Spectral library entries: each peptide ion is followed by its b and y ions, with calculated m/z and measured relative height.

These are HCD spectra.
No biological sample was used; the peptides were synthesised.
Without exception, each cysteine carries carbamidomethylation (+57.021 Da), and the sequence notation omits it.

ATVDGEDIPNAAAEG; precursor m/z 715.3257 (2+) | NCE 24
> 173.092 99 "b2"
> 205.082 188 "y2"
> 276.119 171 "y3"
> 347.156 55 "y4"
> 387.187 70 "b4"
> 444.209 29 "b5"
> 573.251 43 "b6"
> 629.289 1000 "y7"
> 688.278 207 "b7"
> 742.373 42 "y8"
> 801.362 301 "b8"
> 1012.458 87 "b10"
> 1083.495 181 "b11"
> 1154.532 178 "b12"
> 1225.570 145 "b13"

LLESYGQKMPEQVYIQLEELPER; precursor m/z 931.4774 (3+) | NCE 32
> 175.119 750 "y1"
> 227.175 796 "b2"
> 356.218 127 "b3"
> 401.214 933 "y3"
> 514.298 561 "y4"
> 643.341 433 "y5"
> 702.845 255 "b12^2+"
> 752.379 203 "b13^2+"
> 772.384 862 "y6"
> 885.468 992 "y7"
> 890.453 156 "b15^2+"
> 954.482 141 "b16^2+"
> 1013.526 1000 "y8"
> 1050.529 555 "b9"
> 1126.610 979 "y9"
> 1289.674 678 "y10"
> 1388.742 163 "y11"

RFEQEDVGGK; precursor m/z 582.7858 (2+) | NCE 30
> 147.113 165 "y1"
> 204.134 202 "y2"
> 261.156 378 "y3"
> 304.177 11 "b2"
> 345.664 9 "b5^2+"
> 360.224 662 "y4"
> 403.177 33 "b6^2+"
> 433.219 64 "b3"
> 475.251 117 "y5"
> 561.278 58 "b4"
> 604.294 15 "y6"
> 690.321 77 "b5"
> 732.352 30 "y7"
> 805.348 1000 "b6"
> 904.416 235 "b7"
> 961.437 241 "b8"
> 1008.463 36 "y9"
> 1018.459 200 "b9"

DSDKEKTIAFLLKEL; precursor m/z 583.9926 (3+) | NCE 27
> 132.102 379 "y1"
> 203.066 328 "b2"
> 261.145 151 "y2"
> 308.207 70 "y5^2+"
> 318.093 99 "b3"
> 381.742 161 "y6^2+"
> 389.239 597 "y3"
> 402.690 182 "b7^2+"
> 446.188 78 "b4"
> 459.232 604 "b8^2+"
> 473.802 61 "y8^2+"
> 494.751 508 "b9^2+"
> 502.324 967 "y4"
> 568.285 442 "b10^2+"
> 575.231 165 "b5"
> 588.374 45 "y10^2+"
> 615.408 718 "y5"
> 624.827 609 "b11^2+"
> 652.895 102 "y11^2+"
> 681.369 411 "b12^2+"
> 703.326 342 "b6"
> 716.942 134 "y12^2+"
> 745.417 275 "b13^2+"
> 762.476 1000 "y6"
> 804.373 187 "b7"
> 809.938 455 "b14^2+"
> 833.513 812 "y7"
> 917.457 156 "b8"
> 946.597 95 "y8"
> 988.495 121 "b9"
> 1135.563 44 "b10"
> 1248.647 83 "b11"
> 1361.731 65 "b12"

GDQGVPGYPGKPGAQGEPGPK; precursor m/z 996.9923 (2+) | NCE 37
> 147.113 24 "y1"
> 173.056 63 "b2"
> 244.166 185 "y2"
> 301.114 143 "b3"
> 301.187 140 "y3"
> 358.136 480 "b4"
> 398.240 880 "y4"
> 457.204 55 "b5"
> 469.241 39 "y10^2+"
> 527.282 44 "y5"
> 533.288 20 "y11^2+"
> 561.799 16 "y12^2+"
> 584.304 143 "y6"
> 610.325 164 "y13^2+"
> 691.857 30 "y14^2+"
> 712.362 78 "y7"
> 768.894 148 "y16^2+"
> 774.342 25 "b8"
> 783.400 38 "y8"
> 840.421 72 "y9"
> 937.474 1000 "y10"
> 1065.569 44 "y11"
> 1122.590 79 "y12"
> 1219.643 538 "y13"
> 1382.706 25 "y14"
> 1439.728 45 "y15"
> 1536.781 272 "y16"

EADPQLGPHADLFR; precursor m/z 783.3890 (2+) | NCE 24
> 175.119 88 "y1"
> 435.271 42 "y3"
> 541.225 35 "b5"
> 550.298 24 "y4"
> 625.836 1000 "y11^2+"
> 654.309 91 "b6"
> 683.349 132 "y12^2+"
> 711.331 22 "b7"
> 718.868 30 "y13^2+"
> 855.447 102 "y7"
> 912.469 219 "y8"
> 1025.553 74 "y9"
> 1153.611 22 "y10"
> 1250.664 25 "y11"
> 1365.691 21 "y12"
> 1391.659 23 "b13"

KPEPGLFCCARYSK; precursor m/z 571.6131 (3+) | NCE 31
> 147.113 88 "y1"
> 199.108 105 "y3^2+"
> 226.155 91 "b2"
> 234.145 40 "y2"
> 312.677 11 "y5^2+"
> 355.198 73 "b3"
> 392.692 21 "y6^2+"
> 397.208 27 "y3"
> 472.707 61 "y7^2+"
> 509.272 63 "b5"
> 546.242 85 "y8^2+"
> 553.309 44 "y4"
> 602.784 13 "y9^2+"
> 622.356 198 "b6"
> 624.346 81 "y5"
> 631.294 51 "y10^2+"
> 658.816 32 "b11^2+"
> 679.821 1000 "y11^2+"
> 740.347 25 "b12^2+"
> 744.342 88 "y12^2+"
> 769.424 94 "b7"
> 783.863 101 "b13^2+"
> 784.377 238 "y6"
> 792.869 458 "y13^2+"
> 929.455 7 "b8"
> 944.408 155 "y7"
> 1091.476 79 "y8"
> 1204.560 10 "y9"
> 1261.582 18 "y10"
> 1358.634 59 "y11"

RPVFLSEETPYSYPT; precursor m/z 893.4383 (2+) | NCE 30
> 120.066 4 "y1"
> 217.118 1000 "y2"
> 254.161 14 "b2"
> 353.230 13 "b3"
> 380.182 91 "y3"
> 415.232 2 "b7^2+"
> 467.214 4 "y4"
> 479.753 18 "b8^2+"
> 500.298 13 "b4"
> 530.277 44 "b9^2+"
> 578.803 23 "b10^2+"
> 613.382 29 "b5"
> 660.335 13 "b11^2+"
> 700.414 15 "b6"
> 703.851 11 "b12^2+"
> 727.330 26 "y6"
> 829.457 28 "b7"
> 958.499 76 "b8"
> 1059.547 259 "b9"
> 1319.663 40 "b11"
> 1406.695 69 "b12"
> 1569.758 128 "b13"

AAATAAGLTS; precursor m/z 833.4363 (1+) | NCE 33
> 106.050 7 "y1"
> 143.081 303 "b2"
> 207.098 409 "y2"
> 214.119 533 "b3"
> 315.166 1000 "b4"
> 320.182 34 "y3"
> 377.203 26 "y4"
> 386.203 929 "b5"
> 448.240 72 "y5"
> 457.241 197 "b6"
> 514.262 482 "b7"
> 519.277 40 "y6"
> 620.325 18 "y7"
> 627.346 114 "b8"
> 728.394 36 "b9"